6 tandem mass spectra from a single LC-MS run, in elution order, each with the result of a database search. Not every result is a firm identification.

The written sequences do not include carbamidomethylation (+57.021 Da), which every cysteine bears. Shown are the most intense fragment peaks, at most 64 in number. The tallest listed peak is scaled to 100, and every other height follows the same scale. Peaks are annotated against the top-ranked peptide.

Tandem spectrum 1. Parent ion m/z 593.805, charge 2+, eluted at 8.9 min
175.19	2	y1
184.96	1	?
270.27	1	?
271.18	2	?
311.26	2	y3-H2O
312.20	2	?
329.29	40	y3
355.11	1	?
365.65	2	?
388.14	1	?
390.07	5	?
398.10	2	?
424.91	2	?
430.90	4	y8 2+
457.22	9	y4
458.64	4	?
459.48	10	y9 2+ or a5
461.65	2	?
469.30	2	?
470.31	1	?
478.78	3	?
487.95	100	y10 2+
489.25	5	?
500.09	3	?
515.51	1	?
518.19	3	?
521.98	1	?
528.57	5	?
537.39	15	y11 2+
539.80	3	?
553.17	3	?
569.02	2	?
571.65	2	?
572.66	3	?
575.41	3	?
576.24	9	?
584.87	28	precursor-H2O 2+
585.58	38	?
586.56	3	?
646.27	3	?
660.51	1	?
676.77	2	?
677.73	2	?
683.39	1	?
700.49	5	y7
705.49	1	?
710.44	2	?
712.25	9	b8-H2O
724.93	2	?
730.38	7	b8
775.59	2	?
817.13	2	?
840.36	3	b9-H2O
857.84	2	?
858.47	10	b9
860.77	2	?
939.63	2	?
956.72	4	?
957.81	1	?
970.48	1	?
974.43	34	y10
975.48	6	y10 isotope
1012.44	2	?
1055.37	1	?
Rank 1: LVGGCDGAKPGR (confident, 99%)
Modifications: only the fixed ones; Calculated mass: 1185.5924 Da

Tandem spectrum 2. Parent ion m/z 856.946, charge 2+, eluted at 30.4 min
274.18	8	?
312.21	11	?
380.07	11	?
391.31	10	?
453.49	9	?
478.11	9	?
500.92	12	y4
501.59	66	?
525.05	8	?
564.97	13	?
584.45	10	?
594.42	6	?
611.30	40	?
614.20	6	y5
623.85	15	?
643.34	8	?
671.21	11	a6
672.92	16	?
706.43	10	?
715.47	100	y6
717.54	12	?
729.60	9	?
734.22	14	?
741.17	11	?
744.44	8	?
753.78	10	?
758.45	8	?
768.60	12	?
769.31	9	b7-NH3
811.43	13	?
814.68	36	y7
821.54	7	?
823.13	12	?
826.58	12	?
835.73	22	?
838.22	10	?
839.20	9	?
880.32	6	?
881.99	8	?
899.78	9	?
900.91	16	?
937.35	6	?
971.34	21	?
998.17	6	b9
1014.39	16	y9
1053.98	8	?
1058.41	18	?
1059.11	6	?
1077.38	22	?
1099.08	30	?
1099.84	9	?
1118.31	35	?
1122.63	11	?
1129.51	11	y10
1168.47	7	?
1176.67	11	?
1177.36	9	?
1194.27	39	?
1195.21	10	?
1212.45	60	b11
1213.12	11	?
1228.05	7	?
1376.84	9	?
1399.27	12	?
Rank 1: LQENVDSLVTIPNDR (leaning, 70%)

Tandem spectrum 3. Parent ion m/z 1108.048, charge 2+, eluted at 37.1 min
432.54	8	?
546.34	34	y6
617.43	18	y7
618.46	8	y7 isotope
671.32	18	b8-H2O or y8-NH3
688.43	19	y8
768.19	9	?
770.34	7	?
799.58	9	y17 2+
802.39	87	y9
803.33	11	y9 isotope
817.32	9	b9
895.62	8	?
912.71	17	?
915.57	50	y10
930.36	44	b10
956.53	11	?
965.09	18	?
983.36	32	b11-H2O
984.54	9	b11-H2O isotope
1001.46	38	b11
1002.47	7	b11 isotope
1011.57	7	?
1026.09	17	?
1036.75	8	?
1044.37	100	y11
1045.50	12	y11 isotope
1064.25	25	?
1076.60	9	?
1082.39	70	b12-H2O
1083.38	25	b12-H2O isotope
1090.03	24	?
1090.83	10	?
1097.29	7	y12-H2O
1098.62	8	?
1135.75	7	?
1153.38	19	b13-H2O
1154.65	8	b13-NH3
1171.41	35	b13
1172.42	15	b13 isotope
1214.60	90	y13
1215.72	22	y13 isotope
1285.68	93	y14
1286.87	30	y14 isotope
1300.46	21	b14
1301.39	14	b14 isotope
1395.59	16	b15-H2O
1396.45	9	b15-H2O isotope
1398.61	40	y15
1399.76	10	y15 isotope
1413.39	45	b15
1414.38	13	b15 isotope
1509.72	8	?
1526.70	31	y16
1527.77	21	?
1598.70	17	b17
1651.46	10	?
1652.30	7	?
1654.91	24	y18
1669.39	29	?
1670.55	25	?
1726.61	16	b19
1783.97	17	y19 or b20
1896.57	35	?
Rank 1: GSSAEEGAQLAVAEINAAGGIDGK (confident, 99%)
Modifications: none; Calculated mass: 2214.0764 Da

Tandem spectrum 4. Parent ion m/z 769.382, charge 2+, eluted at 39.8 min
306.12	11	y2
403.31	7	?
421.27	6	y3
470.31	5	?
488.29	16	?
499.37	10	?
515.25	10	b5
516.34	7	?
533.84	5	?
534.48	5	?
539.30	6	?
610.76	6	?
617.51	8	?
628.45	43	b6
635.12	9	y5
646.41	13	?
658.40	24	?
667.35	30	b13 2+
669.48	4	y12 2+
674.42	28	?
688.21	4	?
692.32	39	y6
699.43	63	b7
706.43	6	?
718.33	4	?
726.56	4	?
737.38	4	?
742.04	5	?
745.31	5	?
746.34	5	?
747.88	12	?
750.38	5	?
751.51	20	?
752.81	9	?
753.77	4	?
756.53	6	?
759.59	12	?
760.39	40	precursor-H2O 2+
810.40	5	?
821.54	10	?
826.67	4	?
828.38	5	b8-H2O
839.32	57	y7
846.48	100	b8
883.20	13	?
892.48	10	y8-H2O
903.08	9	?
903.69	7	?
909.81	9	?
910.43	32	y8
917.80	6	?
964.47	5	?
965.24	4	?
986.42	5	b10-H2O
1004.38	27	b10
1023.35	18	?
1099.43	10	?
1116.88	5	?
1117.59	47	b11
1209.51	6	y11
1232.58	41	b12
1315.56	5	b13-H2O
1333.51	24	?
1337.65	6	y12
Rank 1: AEKGELAFGTIDTW (confident, 99%)
Modifications: none; Calculated mass: 1536.7460 Da

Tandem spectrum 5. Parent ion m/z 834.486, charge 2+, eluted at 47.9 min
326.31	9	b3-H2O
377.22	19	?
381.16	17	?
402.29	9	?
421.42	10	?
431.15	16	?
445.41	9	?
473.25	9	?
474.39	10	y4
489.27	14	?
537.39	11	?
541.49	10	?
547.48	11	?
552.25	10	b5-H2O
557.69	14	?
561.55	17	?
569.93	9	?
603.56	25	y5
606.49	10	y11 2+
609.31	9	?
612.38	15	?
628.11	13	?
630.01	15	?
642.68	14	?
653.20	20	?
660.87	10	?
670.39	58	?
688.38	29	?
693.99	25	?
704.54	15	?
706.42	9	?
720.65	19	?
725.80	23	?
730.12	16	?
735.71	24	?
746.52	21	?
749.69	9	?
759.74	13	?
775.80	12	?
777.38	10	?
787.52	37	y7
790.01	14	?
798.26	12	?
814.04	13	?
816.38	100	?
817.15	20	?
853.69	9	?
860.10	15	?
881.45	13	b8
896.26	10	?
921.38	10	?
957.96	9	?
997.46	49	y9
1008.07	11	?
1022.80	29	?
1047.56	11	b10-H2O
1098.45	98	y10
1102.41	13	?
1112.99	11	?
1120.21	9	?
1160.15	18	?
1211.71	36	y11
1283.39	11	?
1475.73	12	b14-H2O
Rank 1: EITLITPIAIEEGLR (fairly confident, 85%)
Modifications: none; Calculated mass: 1666.9505 Da

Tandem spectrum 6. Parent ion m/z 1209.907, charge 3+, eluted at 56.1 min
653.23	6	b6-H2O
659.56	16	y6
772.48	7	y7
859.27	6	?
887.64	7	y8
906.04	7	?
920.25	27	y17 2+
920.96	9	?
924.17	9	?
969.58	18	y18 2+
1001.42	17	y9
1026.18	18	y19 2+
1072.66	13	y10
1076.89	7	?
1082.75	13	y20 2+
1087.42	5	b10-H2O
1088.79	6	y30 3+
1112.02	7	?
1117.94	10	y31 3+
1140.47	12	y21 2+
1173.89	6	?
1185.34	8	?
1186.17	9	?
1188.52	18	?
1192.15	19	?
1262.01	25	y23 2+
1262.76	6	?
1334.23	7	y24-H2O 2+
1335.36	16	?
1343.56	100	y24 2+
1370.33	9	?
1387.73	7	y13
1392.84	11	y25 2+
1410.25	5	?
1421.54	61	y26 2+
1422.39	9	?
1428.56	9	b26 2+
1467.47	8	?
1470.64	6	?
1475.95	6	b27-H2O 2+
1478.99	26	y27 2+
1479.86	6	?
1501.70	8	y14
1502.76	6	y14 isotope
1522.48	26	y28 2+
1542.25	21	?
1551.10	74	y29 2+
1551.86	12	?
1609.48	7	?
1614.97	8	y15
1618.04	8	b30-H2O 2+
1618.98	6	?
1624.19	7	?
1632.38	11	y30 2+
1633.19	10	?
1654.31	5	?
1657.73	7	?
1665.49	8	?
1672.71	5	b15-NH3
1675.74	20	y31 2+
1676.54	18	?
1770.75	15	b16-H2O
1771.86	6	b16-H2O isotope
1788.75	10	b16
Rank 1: EM[+15.9949]SYGSDGVYNEDLLVSHINSDLANDLGNLLSR isolated at M+1 (fairly confident, 95%)
Modifications: oxidation on M2; Calculated mass: 3625.6842 Da; From protein: Methionine--tRNA ligase (metG, A0A5D0WSS3); Species: Acetobacterium wieringae

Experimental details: Species in the dataset: Acetobacterium wieringae and Anaerotignum neopropionicum DSM 3847. The sample: strain: Acetobacterium wieringae strain JM + Anaerotignum neopropionicum DSM 3847; material: cell pellet; treatment: carbon monoxide with 20 mM acetate; medium: basal medium with 1 mM formate, 0.1 g/L yeast extract, 20 mM acetate, CO/N2/CO2 (50:30:20) headspace; time: day 4; extract: SDS lysate, in-gel trypsin digest; fraction: gel slice 2. Cleaved with trypsin. Which instrument and fragmentation? LTQ Orbitrap and CID. Fragment masses are of low resolution, good to about 0.5 m/z.